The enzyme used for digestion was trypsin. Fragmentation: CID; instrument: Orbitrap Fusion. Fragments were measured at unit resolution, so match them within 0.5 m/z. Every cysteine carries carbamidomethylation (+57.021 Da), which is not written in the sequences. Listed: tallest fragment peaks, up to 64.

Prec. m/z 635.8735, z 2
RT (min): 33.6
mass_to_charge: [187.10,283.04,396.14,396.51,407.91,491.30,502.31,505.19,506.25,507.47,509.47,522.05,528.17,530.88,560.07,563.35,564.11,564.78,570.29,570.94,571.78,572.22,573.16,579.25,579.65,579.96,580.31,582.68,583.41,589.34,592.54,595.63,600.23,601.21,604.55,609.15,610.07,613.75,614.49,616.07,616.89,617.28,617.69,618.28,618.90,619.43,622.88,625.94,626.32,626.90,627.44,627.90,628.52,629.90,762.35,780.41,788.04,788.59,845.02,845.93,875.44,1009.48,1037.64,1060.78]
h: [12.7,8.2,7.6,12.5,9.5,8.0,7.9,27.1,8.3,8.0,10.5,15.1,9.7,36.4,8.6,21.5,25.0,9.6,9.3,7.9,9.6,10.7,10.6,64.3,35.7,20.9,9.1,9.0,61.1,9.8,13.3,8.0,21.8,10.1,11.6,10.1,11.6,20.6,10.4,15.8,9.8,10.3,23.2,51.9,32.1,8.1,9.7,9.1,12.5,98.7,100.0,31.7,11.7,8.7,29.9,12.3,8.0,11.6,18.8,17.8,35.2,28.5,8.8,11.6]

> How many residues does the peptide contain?
12 residues long.

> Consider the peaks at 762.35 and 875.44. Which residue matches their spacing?
Subtraction gives 113.09, which matches the residue mass of leucine or isoleucine (L/I) (113.08).

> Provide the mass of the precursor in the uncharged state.
Neutral mass: 1269.732 Da; formula: (m/z − 1.00728) × 2.

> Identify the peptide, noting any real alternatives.
LPGKIEGQLTSK
Confidence: secure, 99%

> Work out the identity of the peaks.
y7 (762.35), y8 (875.44), y9 2+ (502.31), y10 (1060.78), y10 2+ (530.88), y11 2+ (579.25), b4 (396.14), b5 (509.47), b10 (1037.64), b5-H2O (491.30), precursor-H2O 2+ (626.90)

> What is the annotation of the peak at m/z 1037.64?
At m/z 1037.64 the ion is b10, which denotes the first 10 residues (LPGKIEGQLT), charge 1+.

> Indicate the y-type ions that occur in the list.
y7, y8, y9, y10 and y11.

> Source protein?
Phospholipase D beta 1 (PLDBETA1, P93733), residues 302 to 313; the same sequence is also encoded elsewhere (other genes: 3).